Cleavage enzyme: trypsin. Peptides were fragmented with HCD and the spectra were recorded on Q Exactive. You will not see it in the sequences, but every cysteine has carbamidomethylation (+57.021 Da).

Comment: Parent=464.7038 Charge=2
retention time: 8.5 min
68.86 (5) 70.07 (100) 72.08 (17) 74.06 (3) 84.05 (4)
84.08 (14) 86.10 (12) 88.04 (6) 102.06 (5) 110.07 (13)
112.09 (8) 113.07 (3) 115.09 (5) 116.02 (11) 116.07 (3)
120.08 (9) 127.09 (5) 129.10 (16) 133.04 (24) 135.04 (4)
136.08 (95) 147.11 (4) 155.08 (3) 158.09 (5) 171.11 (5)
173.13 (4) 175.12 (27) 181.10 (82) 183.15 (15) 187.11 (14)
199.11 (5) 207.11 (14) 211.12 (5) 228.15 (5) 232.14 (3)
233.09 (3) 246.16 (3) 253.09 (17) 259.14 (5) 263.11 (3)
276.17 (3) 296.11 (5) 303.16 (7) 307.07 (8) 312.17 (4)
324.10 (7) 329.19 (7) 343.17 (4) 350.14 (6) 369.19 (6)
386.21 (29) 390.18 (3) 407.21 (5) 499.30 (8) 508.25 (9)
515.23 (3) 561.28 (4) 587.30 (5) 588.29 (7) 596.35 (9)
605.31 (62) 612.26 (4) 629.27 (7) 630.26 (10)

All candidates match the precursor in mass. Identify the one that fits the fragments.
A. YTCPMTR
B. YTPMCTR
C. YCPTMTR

C
b and y ions that find a matching peak: 3 for A, 2 for B and 7 for C.

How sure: very strong, 99%
What each peak is:
Imm-P	70.07
Imm-T	74.06
Imm-R-17	112.09
Imm-C(cam)	133.04
Imm-Y	136.08
y(1)-17	158.09
int. PT-28	171.11
y(1)	175.12
int. PT-18	181.10
int. PT	199.11
int. TM	233.09
y(2)-17	259.14
y(2)	276.17
a(2)	296.11
y(5)^2	303.16
b(2)	324.10
y(3)-17	390.18
y(3)	407.21
y(4)	508.25
y(5)-18	587.30
y(5)-17	588.29
y(5)	605.31